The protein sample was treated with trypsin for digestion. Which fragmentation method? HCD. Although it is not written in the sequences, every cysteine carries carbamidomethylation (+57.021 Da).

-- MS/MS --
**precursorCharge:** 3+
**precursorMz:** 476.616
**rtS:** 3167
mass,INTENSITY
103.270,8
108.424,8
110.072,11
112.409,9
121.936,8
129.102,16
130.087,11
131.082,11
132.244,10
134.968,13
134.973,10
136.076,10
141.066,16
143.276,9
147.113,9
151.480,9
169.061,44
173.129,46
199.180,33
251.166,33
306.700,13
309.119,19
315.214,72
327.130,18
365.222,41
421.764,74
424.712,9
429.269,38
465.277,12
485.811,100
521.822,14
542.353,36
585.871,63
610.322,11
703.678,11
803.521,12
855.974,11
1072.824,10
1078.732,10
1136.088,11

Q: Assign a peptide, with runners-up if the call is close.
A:
1. EGASILLDGRRIK: 99%

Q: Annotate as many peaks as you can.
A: 129.10 (y1-H2O), 130.09 (y1-NH3), 147.11 (y1), 169.06 (b2-H2O), 306.70 (y5-NH3++), 315.21 (y5++), 327.13 (b4-H2O), 429.27 (y7++), 485.81 (y8++), 542.35 (y9++), 585.87 (y10++)

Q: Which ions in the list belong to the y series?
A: y1, y5, y7, y8, y9 and y10.

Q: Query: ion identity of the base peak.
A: For m/z 485.811, the assignment is y8++: the last 8 residues (LLDGRRIK), charge 2+.